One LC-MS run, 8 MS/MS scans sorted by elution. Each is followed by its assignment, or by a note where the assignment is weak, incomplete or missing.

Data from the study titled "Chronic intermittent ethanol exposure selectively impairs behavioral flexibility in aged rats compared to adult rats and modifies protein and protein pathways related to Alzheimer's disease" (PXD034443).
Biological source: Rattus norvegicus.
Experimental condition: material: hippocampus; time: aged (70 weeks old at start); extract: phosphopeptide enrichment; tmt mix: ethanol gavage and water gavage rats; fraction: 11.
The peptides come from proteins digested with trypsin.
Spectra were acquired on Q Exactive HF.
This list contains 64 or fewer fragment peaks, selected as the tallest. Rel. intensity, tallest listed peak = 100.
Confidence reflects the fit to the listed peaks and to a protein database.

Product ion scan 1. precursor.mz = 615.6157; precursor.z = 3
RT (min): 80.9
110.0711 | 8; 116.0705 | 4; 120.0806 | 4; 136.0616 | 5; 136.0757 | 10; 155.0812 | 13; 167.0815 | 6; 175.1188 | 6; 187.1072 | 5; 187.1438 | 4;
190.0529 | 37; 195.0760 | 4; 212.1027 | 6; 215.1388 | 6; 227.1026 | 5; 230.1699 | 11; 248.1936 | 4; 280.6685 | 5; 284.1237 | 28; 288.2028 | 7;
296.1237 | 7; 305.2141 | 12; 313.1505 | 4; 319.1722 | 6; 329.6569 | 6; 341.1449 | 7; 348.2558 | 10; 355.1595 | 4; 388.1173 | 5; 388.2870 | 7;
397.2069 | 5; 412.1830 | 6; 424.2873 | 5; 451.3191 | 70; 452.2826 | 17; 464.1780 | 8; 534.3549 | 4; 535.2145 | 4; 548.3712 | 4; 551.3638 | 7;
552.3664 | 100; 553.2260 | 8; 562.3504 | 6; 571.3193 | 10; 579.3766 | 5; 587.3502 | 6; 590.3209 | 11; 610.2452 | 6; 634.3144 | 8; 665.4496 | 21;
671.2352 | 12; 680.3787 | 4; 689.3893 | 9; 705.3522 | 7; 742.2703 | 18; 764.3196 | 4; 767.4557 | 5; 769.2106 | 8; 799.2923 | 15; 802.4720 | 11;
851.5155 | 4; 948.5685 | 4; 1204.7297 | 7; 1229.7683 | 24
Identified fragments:
- 451.3191: y1 +K(tmtpro)
- 552.3664: y2 +T
- 665.4496: y3 +I
- 851.5155: y5 +GE
- 948.5685: y6 +P
- 680.3787: y11++
- 190.0529: b1 +(ac)-M(ox)
- 769.2106: b6
- 534.3549: y2-H2O
- 388.1173: b3-H3PO4
- 671.2352: b6-H3PO4
- 742.2703: b7-H3PO4
- 799.2923: b8-H3PO4
- 155.0812: internal GP
- 187.1438: internal IT-CO
- 212.1027: internal GPG
- 215.1388: internal IT
- 227.1026: internal PE
- 284.1237: internal PEG
- 341.1449: internal GPGE
- 355.1595: internal PEGA
- 397.2069: internal PGEI
- 412.1830: internal PEGAG
- 305.2141: tag ion
Proposed sequence: (ac)-M(ox)ES(ph)PEGAGPGEITK(tmtpro) (high, 99%)
Chemical formula: C68[13C]7H123N16[15N]2O31PS
Residues the ladder does not order: E2-S3, P4-G6, A7-G8, G10-E11

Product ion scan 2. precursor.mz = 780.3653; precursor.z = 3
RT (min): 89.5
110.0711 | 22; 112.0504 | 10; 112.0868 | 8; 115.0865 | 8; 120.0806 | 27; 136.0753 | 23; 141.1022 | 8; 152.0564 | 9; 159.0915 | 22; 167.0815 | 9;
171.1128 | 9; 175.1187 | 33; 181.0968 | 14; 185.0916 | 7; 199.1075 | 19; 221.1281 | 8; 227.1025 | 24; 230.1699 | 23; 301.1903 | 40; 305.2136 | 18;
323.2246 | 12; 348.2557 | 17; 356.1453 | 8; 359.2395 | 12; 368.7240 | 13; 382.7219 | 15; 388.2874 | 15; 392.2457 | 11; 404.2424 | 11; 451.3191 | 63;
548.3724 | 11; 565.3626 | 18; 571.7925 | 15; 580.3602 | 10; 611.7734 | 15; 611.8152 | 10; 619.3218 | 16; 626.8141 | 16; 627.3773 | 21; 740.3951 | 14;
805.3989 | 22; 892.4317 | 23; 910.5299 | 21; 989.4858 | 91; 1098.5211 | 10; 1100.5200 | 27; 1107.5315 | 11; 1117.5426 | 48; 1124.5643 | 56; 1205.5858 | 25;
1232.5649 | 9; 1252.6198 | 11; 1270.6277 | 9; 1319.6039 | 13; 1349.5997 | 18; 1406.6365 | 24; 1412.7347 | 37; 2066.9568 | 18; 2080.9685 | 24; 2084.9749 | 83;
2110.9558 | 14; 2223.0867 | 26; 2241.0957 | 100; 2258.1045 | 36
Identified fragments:
- 175.1187: y1 +R
- 359.2395: y3 +LA
- 619.3218: y5 +ME
- 805.3989: y6 +W
- 892.4317: y7 +S
- 989.4858: y8 +P
- 1117.5426: y9 +Q
- 1232.5649: y10 +D
- 1319.6039: y11 +S
- 1406.6365: y12 +S
- 611.7734: b8++
- 1100.5200: y9-NH3
- 301.1903: b3-H3PO4++
- 382.7219: b4-H3PO4++
- 1124.5643: b8-H3PO4
- 1252.6198: b9-H3PO4
- 626.8141: b9-H3PO4++
- 112.0868: immonium R-NH3
- 136.0753: immonium Y
- 159.0915: immonium W
- 305.2136: tag ion
Proposed sequence: (tmtpro)-RAS(ph)YASSDQPSWMELAR (high, 99%)
Chemical formula: C91[13C]7H153N26[15N]2O34PS
Residues the ladder does not order: R1-A5, M13-E14, L15-A16

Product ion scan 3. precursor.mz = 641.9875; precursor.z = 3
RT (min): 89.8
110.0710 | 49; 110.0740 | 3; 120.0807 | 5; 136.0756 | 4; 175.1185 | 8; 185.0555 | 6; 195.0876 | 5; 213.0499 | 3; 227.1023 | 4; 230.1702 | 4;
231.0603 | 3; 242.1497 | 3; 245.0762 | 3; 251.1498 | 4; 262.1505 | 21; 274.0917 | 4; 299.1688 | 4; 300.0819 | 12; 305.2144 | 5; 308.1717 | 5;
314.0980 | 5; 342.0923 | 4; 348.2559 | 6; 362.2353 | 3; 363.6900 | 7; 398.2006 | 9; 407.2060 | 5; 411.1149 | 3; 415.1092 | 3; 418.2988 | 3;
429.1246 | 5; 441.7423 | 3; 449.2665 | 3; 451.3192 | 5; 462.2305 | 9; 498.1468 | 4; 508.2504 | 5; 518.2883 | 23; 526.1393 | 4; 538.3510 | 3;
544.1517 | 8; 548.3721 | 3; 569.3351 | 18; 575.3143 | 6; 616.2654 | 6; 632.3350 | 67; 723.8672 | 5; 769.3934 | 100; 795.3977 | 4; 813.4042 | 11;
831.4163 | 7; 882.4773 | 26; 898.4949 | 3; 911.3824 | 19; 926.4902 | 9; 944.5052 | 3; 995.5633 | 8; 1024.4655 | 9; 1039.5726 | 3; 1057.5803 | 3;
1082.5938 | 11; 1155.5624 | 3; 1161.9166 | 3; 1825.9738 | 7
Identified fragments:
- 175.1185: y1 +R
- 262.1505: y2 +S
- 462.2305: y4 +AE
- 575.3143: y5 +I
- 632.3350: y6 +G
- 769.3934: y7 +H
- 882.4773: y8 +I
- 441.7423: y8++
- 995.5633: y9 +L
- 1082.5938: y10 +S
- 362.2353: b1 +(tmtpro)-G
- 449.2665: b2 +S
- 616.2654: b3 +S(ph)
- 1155.5624: b8
- 518.2883: b3-H3PO4
- 831.4163: b6-H3PO4
- 911.3824: b6-H2O
- 944.5052: b7-H3PO4
- 1024.4655: b7-H2O
- 1057.5803: b8-H3PO4
- 195.0876: internal HG
- 227.1023: internal PE
- 242.1497: internal GIA
- 251.1498: internal IH
- 308.1717: internal IHG
- 110.0710: immonium H
- 305.2144: tag ion
Proposed sequence: (tmtpro)-GSS(ph)PESLIHGIAESR (high, 98%)
Chemical formula: C72[13C]7H132N21[15N]2O30P
Residues the ladder does not order: P4-E5, A12-E13

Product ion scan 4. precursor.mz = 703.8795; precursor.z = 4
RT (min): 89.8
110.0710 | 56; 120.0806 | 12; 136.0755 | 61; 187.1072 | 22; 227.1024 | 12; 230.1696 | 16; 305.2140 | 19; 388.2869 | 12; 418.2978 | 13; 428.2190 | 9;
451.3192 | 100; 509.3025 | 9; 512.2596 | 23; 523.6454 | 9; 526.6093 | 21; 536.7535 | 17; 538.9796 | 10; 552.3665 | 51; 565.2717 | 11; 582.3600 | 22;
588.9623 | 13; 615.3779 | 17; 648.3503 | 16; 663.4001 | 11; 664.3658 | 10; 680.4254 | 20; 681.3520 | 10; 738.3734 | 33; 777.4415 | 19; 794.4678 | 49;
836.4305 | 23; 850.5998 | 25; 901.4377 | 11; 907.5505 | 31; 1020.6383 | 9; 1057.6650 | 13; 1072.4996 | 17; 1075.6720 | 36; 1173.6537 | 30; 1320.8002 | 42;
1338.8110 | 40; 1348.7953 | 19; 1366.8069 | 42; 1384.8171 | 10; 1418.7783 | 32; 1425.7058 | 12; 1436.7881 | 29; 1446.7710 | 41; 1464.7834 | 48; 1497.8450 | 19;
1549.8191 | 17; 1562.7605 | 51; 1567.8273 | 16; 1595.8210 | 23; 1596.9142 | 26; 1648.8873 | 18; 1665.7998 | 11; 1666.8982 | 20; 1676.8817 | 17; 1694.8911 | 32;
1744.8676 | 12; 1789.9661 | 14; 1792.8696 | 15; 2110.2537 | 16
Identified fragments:
- 451.3192: y1 +K(tmtpro)
- 552.3665: y2 +T
- 680.4254: y3 +Q
- 794.4678: y4 +N
- 907.5505: y5 +L
- 1020.6383: y6 +I
- 418.2978: b1 +(tmtpro)-I
- 1425.7058: b7
- 1562.7605: b8 +H
- 565.2717: b9+++ +M
- 1792.8696: b10 +V
- 663.4001: y3-NH3
- 777.4415: y4-NH3
- 1173.6537: b5-H3PO4
- 664.3658: b7-H3PO4++
- 1464.7834: b8-H3PO4
- 1595.8210: b9-H3PO4
- 1694.8911: b10-H3PO4
- 110.0710: immonium H
- 305.2140: tag ion
Proposed sequence: (tmtpro)-IS(ph)SK(tmtpro)S(ph)PGHMVILNQTK(tmtpro) (low, 45%); or (tmtpro)-ISS(ph)K(tmtpro)S(ph)PGHMVILNQTK(tmtpro) (very low, 35%); or (tmtpro)-IS(ph)S(ph)K(tmtpro)SPGHMVILNQTK(tmtpro) (very low, 15%)

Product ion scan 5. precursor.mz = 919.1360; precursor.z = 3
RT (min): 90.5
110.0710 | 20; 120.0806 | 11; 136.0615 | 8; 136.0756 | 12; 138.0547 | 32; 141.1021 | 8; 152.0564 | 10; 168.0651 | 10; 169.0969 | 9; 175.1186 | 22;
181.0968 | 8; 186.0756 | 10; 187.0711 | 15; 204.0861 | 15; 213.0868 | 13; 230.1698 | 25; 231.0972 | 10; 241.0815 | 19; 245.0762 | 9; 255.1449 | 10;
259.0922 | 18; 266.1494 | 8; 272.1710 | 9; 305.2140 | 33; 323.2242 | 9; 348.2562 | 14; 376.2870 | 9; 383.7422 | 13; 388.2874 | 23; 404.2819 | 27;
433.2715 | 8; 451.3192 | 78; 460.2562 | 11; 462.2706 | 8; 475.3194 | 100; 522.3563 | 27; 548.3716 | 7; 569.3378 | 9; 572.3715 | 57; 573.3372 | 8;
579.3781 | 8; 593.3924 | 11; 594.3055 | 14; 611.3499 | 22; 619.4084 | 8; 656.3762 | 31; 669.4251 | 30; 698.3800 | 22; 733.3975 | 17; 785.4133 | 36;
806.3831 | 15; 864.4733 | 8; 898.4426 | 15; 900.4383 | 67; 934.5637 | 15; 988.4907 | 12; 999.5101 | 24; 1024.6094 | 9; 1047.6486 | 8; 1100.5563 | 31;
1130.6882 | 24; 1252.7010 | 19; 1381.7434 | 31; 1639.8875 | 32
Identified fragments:
- 451.3192: y1 +K(tmtpro)
- 611.3499: y2 +C(cam)
- 698.3800: y3 +S
- 785.4133: y4 +S
- 900.4383: y5 +D
- 999.5101: y6 +V
- 1100.5563: y7 +T
- 404.2819: b1 +(tmtpro)-V
- 475.3194: b2 +A
- 572.3715: b3 +P
- 669.4251: b4 +P
- 934.5637: b7 +PPA
- 1047.6486: b8 +L
- 1130.6882: b9-H3PO4
- 376.2870: a1
- 141.1021: internal AP-CO
- 169.0969: internal AP
- 213.0868: internal PD
- 266.1494: internal APP
- 460.2562: internal PPPPA
- 573.3372: internal PPPPAL
- 305.2140: tag ion
Proposed sequence: (tmtpro)-VAPPPPALT(ph)PDSQTVDSSC(cam)K(tmtpro) (fairly high, 85%); or (tmtpro)-VAPPPPALTPDS(ph)QTVDSSC(cam)K(tmtpro) (very low, 15%)
Chemical formula: C104[13C]14H194N25[15N]4O41PS
Residues the ladder does not order: P5-A7, T9-Q13

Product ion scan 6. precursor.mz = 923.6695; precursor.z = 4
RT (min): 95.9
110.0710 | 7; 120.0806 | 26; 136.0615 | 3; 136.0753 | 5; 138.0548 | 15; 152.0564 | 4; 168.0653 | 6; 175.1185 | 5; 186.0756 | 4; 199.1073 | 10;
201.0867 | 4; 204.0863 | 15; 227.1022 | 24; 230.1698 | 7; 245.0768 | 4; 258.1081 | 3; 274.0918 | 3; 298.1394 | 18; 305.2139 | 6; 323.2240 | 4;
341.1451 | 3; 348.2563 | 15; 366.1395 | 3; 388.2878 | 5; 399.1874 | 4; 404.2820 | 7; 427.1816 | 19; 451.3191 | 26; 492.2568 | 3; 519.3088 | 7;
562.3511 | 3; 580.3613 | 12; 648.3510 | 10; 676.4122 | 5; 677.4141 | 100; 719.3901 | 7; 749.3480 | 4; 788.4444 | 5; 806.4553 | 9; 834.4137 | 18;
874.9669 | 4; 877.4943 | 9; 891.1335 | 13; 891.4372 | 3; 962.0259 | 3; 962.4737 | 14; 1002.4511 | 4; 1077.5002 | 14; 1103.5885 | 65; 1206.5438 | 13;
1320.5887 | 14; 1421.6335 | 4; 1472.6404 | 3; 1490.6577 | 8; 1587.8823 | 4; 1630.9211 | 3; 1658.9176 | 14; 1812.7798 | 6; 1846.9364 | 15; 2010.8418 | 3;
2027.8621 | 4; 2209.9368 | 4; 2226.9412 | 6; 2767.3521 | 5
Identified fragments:
- 451.3191: y1 +K(tmtpro)
- 580.3613: y2 +E
- 677.4141: y3 +P
- 806.4553: y4 +E
- 877.4943: y5 +A
- 1103.5885: y7 +PE
- 404.2820: b1 +(tmtpro)-V
- 519.3088: b2 +D
- 648.3510: b3 +E
- 719.3901: b4 +A
- 834.4137: b5 +D
- 891.4372: b6 +G
- 962.4737: b7 +A
- 1077.5002: b8 +D
- 1206.5438: b9 +E
- 1320.5887: b10 +N
- 1421.6335: b11 +T
- 562.3511: y2-H2O
- 788.4444: y4-H2O
- 1490.6577: b12-H3PO4
- 199.1073: internal PE-CO
- 201.0867: internal EA
- 227.1022: internal PE
- 245.0768: internal DE
- 258.1081: internal GAE
- 298.1394: internal PEA
- 427.1816: internal PEAE
- 120.0806: immonium F
- 305.2139: tag ion
Proposed sequence: (tmtpro)-VDEADGADENTS(ph)PAGNGTGAEFVPEAEPEK(tmtpro) (fairly high, 85%); or (tmtpro)-VDEADGADENTSPAGNGT(ph)GAEFVPEAEPEK(tmtpro) (very low, 5%)
Chemical formula: C140[13C]14H238N35[15N]4O63P
Residues the ladder does not order: S12-V23, P24-E25

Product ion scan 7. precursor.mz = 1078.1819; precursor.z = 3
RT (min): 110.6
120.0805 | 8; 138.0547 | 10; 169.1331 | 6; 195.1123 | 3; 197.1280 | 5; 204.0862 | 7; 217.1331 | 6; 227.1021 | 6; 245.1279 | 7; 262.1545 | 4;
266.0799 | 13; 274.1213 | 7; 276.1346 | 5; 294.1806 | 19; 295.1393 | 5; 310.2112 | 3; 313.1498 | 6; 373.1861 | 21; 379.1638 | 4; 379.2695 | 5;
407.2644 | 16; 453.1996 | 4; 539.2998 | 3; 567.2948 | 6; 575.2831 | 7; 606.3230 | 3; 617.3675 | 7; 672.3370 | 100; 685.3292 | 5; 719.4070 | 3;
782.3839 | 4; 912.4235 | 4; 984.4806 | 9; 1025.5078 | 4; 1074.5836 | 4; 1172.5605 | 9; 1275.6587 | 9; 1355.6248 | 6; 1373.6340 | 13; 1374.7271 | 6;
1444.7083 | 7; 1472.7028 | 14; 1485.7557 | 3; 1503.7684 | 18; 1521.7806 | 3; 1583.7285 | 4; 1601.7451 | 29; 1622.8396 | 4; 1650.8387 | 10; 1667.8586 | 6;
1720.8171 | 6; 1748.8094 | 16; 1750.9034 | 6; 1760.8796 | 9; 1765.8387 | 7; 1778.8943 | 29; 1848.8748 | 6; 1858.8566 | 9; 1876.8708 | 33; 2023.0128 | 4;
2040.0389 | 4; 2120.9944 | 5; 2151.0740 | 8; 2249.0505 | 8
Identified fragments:
- 266.0799: y2 +C(cam)S
- 379.1638: y3 +L
- 575.2831: y5 +PV
- 672.3370: y6 +P
- 984.4806: y9 +PSQ
- 1172.5605: b8
- 1373.6340: b10 +SN
- 1472.7028: b11 +V
- 1601.7451: b12 +E
- 1748.8094: b13 +F
- 1876.8708: b14 +Q
- 2120.9944: b16 +PF
- 2249.0505: b17 +Q
- 782.3839: y7-H2O
- 617.3675: b3-H3PO4
- 912.4235: b6-H2O
- 1025.5078: b7-H2O
- 1074.5836: b8-H3PO4
- 1275.6587: b10-H3PO4
- 1355.6248: b10-H2O
- 1374.7271: b11-H3PO4
- 1503.7684: b12-H3PO4
- 1583.7285: b12-H2O
- 1650.8387: b13-H3PO4
- 1778.8943: b14-H3PO4
- 1858.8566: b14-H2O
- 2023.0128: b16-H3PO4
- 2151.0740: b17-H3PO4
- 1444.7083: a11
- 1720.8171: a13
- 1848.8748: a14
- 169.1331: internal PV-CO
- 195.1123: internal PP
- 197.1280: internal PV
- 217.1331: internal PF-CO
- 245.1279: internal PF
- 274.1213: internal LC(cam)
- 276.1346: internal FQ
- 294.1806: internal PPV
- 295.1393: internal QPS-H2O
- 310.2112: internal PVL
- 313.1498: internal QPS
- 373.1861: internal FQP
- 407.2644: internal PPVL
- 567.2948: internal PPVLC(cam)
- 606.3230: internal PSQPPV
- 685.3292: internal PFQPSQ
- 120.0805: immonium F
Proposed sequence: (tmtpro)-RSS(ph)AGSLESNVEFQPFQPSQPPVLC(cam)S (low, 50%); or (tmtpro)-RS(ph)SAGSLESNVEFQPFQPSQPPVLC(cam)S (very low, 35%); or (tmtpro)-RSSAGS(ph)LESNVEFQPFQPSQPPVLC(cam)S (very low, 15%)

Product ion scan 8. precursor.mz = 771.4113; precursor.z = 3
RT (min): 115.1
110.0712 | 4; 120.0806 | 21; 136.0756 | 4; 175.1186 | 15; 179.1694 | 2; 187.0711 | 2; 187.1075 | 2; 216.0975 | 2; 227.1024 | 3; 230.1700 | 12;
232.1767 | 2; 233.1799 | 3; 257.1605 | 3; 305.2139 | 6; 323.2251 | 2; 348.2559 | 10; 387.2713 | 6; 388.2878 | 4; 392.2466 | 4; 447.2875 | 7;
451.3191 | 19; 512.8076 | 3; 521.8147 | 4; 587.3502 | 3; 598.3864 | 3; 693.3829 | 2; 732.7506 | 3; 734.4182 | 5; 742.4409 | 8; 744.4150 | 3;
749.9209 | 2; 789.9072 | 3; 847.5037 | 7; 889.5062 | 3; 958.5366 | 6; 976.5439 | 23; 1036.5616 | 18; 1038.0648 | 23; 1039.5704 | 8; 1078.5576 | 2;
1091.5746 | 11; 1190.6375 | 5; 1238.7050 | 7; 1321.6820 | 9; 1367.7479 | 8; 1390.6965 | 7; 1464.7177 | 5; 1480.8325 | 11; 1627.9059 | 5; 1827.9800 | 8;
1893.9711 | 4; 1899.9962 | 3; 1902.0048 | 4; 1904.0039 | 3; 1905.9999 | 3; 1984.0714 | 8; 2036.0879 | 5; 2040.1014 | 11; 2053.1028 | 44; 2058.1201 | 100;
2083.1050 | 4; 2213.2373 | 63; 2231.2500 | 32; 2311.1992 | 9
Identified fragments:
- 175.1186: y1 +R
- 387.2713: y3 +IV
- 587.3502: y5 +AE
- 734.4182: y6 +F
- 847.5037: y7 +L
- 976.5439: y8 +E
- 1091.5746: y9 +D
- 1190.6375: y10 +V
- 1321.6820: y11 +M
- 392.2466: b1 +(tmtpro)-S
- 789.9072: b8++
- 257.1605: y2-NH3
- 958.5366: y8-H2O
- 1390.6965: y12-H3PO4
- 447.2875: b3-H3PO4++
- 512.8076: b4-H3PO4++
- 1238.7050: b6-H3PO4
- 1367.7479: b7-H3PO4
- 1480.8325: b8-H3PO4
- 1627.9059: b9-H3PO4
- 1827.9800: b11-H3PO4
- 120.0806: immonium F
- 305.2139: tag ion
Proposed sequence: (tmtpro)-SK(tmtpro)S(ph)MVDELFAEIVR (high, 98%)
Chemical formula: C87[13C]14H169N20[15N]4O32PS
Residues the ladder does not order: K2-S3, A10-E11, I12-V13